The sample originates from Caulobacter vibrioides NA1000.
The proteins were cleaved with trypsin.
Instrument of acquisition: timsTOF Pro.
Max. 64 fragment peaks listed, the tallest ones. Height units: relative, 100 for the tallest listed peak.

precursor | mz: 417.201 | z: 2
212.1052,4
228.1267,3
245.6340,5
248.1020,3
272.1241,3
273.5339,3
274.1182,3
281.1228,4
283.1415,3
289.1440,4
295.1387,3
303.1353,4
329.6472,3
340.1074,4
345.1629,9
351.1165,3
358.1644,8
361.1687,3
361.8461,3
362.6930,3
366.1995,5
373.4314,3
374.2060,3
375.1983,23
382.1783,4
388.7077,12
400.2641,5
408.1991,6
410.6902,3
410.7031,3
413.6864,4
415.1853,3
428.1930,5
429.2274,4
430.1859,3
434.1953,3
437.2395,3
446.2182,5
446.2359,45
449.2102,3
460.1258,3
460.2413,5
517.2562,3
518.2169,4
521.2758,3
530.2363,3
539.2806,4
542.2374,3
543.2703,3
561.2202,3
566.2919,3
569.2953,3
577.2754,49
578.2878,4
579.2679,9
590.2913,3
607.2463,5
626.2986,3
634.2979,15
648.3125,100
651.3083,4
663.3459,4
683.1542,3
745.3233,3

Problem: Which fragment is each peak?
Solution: y3 +AER 375.1983; y4 +A 446.2359; y5 +M 577.2754; y5 2+ 289.1440; y6 +A 648.3125; b6 530.2363; precursor-H2O 2+ 408.1991; int(AAE) 272.1241

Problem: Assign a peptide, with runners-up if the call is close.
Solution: GQAMAAER
Certainty: 99%

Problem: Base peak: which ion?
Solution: The peak at m/z 648.3125 belongs to y6, i.e. the last 6 residues (AMAAER), charge 1+.

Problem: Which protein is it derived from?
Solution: Putative phosphoribosylaminoimidazole-succinocarboxamide synthase 2 (purC2, Q9A3G2), residues 191 to 198.